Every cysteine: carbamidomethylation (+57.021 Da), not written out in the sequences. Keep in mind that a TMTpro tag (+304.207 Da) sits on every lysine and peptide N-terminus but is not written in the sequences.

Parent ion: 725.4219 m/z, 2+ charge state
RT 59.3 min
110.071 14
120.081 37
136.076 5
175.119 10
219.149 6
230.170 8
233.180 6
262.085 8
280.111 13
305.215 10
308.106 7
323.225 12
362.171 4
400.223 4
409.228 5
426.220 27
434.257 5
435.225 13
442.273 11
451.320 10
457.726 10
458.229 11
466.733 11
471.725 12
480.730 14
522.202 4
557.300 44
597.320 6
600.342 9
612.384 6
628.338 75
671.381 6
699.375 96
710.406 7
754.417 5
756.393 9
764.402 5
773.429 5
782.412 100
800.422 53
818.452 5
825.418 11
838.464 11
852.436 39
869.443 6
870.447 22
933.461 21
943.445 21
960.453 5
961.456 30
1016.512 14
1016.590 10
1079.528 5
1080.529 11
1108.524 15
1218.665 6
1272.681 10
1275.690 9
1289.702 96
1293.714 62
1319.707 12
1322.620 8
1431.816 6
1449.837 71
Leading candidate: EYIQPVQLR (confidence 90%)
Chemical formula: C60[13C]7H109N15[15N]2O18
Intensity explained: 12%
Cleavages seen: 5 of 8
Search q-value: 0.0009
Protein: Son of sevenless homolog 1 (Drosophila) (Sos1, A6H9Q3)
Protein positions: 680-688
Neutral mass: 1448.829 Da
Residues the ladder does not order: P5-L8
Peak annotations:
136.076,imm(Y)
175.119,y1
305.215,whole tag
434.257,b1
597.320,b2
612.384,y5
710.406,b3
838.464,b4
1016.590,y8
1449.837,precursor

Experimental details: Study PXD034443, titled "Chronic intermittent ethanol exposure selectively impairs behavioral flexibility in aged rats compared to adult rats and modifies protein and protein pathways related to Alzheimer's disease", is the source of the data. The sample was taken from Rattus norvegicus. The sample: material: hippocampus; time: aged (70 weeks old at start); tmt mix: ethanol gavage and water gavage rats; fraction: 1. The sample was digested using trypsin. The spectra were recorded on Q Exactive HF.